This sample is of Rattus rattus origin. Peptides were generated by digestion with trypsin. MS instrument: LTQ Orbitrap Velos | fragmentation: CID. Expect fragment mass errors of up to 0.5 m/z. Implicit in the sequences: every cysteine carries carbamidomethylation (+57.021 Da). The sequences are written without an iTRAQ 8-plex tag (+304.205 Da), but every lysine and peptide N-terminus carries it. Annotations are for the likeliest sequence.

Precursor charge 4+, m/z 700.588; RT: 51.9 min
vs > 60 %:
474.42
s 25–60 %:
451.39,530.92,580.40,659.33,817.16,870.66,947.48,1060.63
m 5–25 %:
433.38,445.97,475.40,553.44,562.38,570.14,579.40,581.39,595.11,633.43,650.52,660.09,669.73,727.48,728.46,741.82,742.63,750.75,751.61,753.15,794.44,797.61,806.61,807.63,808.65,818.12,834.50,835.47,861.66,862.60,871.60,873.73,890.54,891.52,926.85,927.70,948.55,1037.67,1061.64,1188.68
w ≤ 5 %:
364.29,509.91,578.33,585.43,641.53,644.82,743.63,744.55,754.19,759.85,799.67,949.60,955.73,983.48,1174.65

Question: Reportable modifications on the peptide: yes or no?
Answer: Yes; dioxidation on M16.

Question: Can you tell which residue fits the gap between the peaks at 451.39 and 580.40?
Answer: The residue mass of glutamate (E) is 129.04, which matches the gap of 129.01.

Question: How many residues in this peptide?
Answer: It has 18 residues.

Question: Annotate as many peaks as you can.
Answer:
mz,ion
451.39,y1
580.40,y2
641.53,y7++
741.82,y9++
806.61,y10++
870.66,y11++
926.85,y12++
983.48,y13++
562.38,b2
633.43,b3
834.50,b5
474.42,b6++
1060.63,b7
530.92,b7++
1188.68,b8
659.33,b9++
759.85,b11++
861.66,y11-H2O++
650.52,b9-H2O++
433.38,b1 or y1-H2O
947.48,b14++ or b6
581.39,y2 13C
835.47,b5 13C
1061.64,b7 13C

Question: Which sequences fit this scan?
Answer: QEASNLLQESNCSQYM(diox)EK [90%]

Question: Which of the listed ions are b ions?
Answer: b2, b3, b5, b6, b7, b8, b9 and b11.

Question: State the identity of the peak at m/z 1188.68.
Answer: The ion observed at m/z 1188.68 is b8. It represents the first 8 residues (QEASNLLQ), charge 1+.

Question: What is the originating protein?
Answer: Cullin 2 (Cul2, D4A0H4, Rattus norvegicus), residues 221 to 238; the same sequence is also encoded elsewhere (other genes: 1).

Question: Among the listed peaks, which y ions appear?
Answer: y1, y2, y7, y9, y10, y11, y12 and y13.